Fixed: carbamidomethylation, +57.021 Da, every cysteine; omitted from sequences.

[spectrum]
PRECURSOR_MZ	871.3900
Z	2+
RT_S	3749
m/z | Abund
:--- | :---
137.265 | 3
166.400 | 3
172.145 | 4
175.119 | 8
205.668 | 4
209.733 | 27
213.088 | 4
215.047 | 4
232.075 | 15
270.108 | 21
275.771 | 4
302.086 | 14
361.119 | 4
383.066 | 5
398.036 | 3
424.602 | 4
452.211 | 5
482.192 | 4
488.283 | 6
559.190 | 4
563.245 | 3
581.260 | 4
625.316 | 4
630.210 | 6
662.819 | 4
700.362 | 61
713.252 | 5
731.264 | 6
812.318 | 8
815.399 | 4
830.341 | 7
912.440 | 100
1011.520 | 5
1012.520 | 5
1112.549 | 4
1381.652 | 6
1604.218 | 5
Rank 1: ACEGPDTVPDPDELAR
Confidence: 99%
Other possibilities: none
Modified residues: only the fixed ones | Elemental formula: C71H112N20O29S | Calculated monoisotopic mass: 1740.7625 Da | Error: +1.7 ppm | Measured neutral mass: 1740.765 Da
Annotated peaks:
- y1, 175.12
- y4, 488.28
- y6, 700.36
- y7, 815.40
- y8, 912.44
- y9, 1011.52
- y10, 1112.55
- y12^2, 662.82
- y13, 1381.65
- b2, 232.08
- b3, 361.12
- b6, 630.21
- b7, 731.26
- b8, 830.34
- b7-18, 713.25
- b8-18, 812.32
- internal-PD, 213.09
- internal-GPD, 270.11
- y9 13C, 1012.52

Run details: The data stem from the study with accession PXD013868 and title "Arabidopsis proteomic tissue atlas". The sample originates from Arabidopsis thaliana. Sample details: strain: Columbia-0; genotype: wild type. Digestion was done with trypsin. Fragmentation by HCD; spectra measured on Q Exactive HF.